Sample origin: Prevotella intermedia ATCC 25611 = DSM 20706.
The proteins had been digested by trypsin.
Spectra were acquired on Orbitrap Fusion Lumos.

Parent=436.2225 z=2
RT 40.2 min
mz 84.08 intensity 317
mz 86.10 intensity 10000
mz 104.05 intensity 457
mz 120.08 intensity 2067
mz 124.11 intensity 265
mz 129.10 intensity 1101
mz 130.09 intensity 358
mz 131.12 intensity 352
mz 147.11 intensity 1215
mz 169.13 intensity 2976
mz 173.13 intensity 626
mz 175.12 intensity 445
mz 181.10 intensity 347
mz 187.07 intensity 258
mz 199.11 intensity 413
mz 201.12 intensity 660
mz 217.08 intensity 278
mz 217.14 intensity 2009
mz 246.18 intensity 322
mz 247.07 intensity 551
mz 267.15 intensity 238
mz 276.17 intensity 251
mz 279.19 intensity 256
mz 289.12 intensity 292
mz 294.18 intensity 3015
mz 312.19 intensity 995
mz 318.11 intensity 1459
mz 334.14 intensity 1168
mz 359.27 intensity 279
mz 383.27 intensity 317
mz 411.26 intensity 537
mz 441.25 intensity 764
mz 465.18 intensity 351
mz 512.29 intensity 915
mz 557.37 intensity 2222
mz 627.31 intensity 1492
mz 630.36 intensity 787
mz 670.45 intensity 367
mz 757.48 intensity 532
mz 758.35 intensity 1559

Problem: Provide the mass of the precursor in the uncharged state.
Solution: 870.430 Da, i.e. (m/z − 1.00728) × 2.

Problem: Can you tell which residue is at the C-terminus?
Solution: K, lysine.

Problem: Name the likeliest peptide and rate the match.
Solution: IMDAFFK
Reliability: near certain, 99%

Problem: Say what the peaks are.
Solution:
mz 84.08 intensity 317 Imm-K-NH3
mz 86.10 intensity 10000 Imm-L/I
mz 104.05 intensity 457 Imm-M
mz 120.08 intensity 2067 Imm-F
mz 124.11 intensity 265 unknown
mz 129.10 intensity 1101 y1-H2O
mz 130.09 intensity 358 y1-NH3
mz 131.12 intensity 352 unknown
mz 147.11 intensity 1215 y1
mz 169.13 intensity 2976 unknown
mz 173.13 intensity 626 unknown
mz 175.12 intensity 445 unknown
mz 181.10 intensity 347 unknown
mz 187.07 intensity 258 int DA
mz 199.11 intensity 413 unknown
mz 201.12 intensity 660 unknown
mz 217.08 intensity 278 unknown
mz 217.14 intensity 2009 a2
mz 246.18 intensity 322 unknown
mz 247.07 intensity 551 int MD
mz 267.15 intensity 238 unknown
mz 276.17 intensity 251 y2-H2O
mz 279.19 intensity 256 unknown
mz 289.12 intensity 292 unknown
mz 294.18 intensity 3015 y2
mz 312.19 intensity 995 unknown
mz 318.11 intensity 1459 int MDA
mz 334.14 intensity 1168 int DAF
mz 359.27 intensity 279 unknown
mz 383.27 intensity 317 unknown
mz 411.26 intensity 537 unknown
mz 441.25 intensity 764 y3
mz 465.18 intensity 351 int MDAF
mz 512.29 intensity 915 y4
mz 557.37 intensity 2222 unknown
mz 627.31 intensity 1492 y5
mz 630.36 intensity 787 unknown
mz 670.45 intensity 367 unknown
mz 757.48 intensity 532 unknown
mz 758.35 intensity 1559 y6
Probably co-isolated: LSIPTLVK (2+, m/z 435.79): 201.12 = b2 | 246.18 = y2 | 359.27 = y3 | 411.26 = b4 | 557.37 = y5 | 670.45 = y6 | 757.48 = y7